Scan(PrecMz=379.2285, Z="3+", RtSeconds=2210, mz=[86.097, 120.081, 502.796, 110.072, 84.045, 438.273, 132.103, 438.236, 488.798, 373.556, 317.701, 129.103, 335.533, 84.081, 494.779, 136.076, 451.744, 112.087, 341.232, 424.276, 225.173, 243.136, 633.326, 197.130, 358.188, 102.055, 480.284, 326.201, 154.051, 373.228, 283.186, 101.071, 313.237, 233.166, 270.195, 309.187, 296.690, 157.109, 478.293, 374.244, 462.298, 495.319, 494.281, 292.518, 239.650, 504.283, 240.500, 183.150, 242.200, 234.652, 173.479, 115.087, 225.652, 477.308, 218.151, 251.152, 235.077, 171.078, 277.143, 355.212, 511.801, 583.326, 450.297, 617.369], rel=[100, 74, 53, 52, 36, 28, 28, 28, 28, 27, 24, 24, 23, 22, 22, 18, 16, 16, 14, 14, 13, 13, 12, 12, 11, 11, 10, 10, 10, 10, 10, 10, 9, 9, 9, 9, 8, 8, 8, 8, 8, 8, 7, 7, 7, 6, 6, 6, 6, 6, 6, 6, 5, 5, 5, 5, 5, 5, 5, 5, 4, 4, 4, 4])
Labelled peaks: 132.103 is y1 +L | 270.195 is b2 +RI | 341.232 is b3 +A | 478.293 is b4 +H | 239.650 is b4²⁺ | 317.701 is b5²⁺ +R | 374.244 is b6²⁺ +I | 438.273 is b7²⁺ +Q | 502.796 is b8²⁺ +E | 243.136 is y2-H2O | 617.369 is b5-NH3 | 309.187 is b5-NH3²⁺ | 494.281 is b8-NH3²⁺ | 242.200 is a2 | 313.237 is a3 | 450.297 is a4 | 373.228 is prec-H2O³⁺ | 373.556 is prec-NH3³⁺ | 84.045 is immonium E-H2O | 86.097 is immonium L/I | 101.071 is immonium Q | 102.055 is immonium E | 110.072 is immonium H | 112.087 is immonium R-NH3
Putative peptide: RIAHRIQEL (99%)
Modifications: none
Theoretical neutral mass: 1134.6622 Da
Precursor error: +1.3 ppm
Share of listed intensity explained: 50%
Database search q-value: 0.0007

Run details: Sample: Homo sapiens. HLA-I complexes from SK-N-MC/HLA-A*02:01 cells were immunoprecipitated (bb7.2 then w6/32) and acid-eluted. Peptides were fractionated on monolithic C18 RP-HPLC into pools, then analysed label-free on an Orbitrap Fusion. Recorded for this sample: run type: fraction series; strain: SK-N-MC expressing HLA-A*02:01; material: cells; health: Ewing sarcoma; treatment: interferon gamma; dose: 100 IU/mL; time: 24 h; extract: HLA class I peptides (bb7.2 immunoprecipitation); fraction: 5. No protease was added before measurement. The measurements used Orbitrap Fusion as the mass spectrometer and HCD for fragmentation.